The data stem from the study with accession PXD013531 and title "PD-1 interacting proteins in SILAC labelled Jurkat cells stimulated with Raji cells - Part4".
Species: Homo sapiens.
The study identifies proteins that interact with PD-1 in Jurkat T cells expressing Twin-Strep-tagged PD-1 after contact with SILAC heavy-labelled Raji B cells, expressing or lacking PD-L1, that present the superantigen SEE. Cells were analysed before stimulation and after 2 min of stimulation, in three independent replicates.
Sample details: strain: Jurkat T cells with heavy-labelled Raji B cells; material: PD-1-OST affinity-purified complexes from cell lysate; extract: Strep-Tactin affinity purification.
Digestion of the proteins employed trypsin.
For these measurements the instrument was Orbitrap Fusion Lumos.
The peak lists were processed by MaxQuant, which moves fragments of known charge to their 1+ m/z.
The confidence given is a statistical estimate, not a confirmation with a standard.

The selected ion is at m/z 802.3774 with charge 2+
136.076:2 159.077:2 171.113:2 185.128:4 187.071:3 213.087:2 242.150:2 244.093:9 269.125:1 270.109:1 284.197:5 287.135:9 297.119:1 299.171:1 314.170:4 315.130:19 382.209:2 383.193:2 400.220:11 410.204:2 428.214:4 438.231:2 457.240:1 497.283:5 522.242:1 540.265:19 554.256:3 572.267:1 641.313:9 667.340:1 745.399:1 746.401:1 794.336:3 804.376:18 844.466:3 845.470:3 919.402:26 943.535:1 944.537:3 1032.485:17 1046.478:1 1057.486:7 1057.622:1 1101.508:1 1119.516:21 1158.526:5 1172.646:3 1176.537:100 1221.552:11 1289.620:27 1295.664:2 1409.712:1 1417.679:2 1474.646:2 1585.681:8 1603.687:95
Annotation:
y1: 185.128
y2: 314.170
y4: 540.265
y5: 641.313
y6: 804.376
y7: 919.402
y8: 1032.485
y9: 1119.516
y10: 1176.537
y11: 1289.620
y13: 1417.679
b2: 187.071
b3: 244.093
b4: 315.130
b5: 428.214
b7: 572.267
y9-H2O: 1101.508
y10-H2O: 1158.526
b4-H2O: 297.119
b5-H2O: 410.204
b7-H2O: 554.256
b8-H2O: 667.340
b11-H2O: 1046.478
a2: 159.077
a4: 287.135
a5: 400.220
int(IG): 171.113
int(GAI): 242.150
int(GAIG): 299.171
imm Y: 136.076
Putative IDs:
1. GEGAIGSLDYTPEER(+10)	secure
Elemental formula: C61[13C]6H104N14[15N]4O27 | Calculated mass: 1602.7401 Da | Error: +0.1 ppm | Backbone bonds with an ion: 12 of 14 | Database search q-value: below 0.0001 | From protein: Ubiquitin-conjugating enzyme E2 J1 (UBE2J1, Q9Y385) | Protein positions: 123-137 | Taxon: Homo sapiens | Measured neutral mass: 1602.740 Da | Stretches of unproven order: G1-E2, P12-E13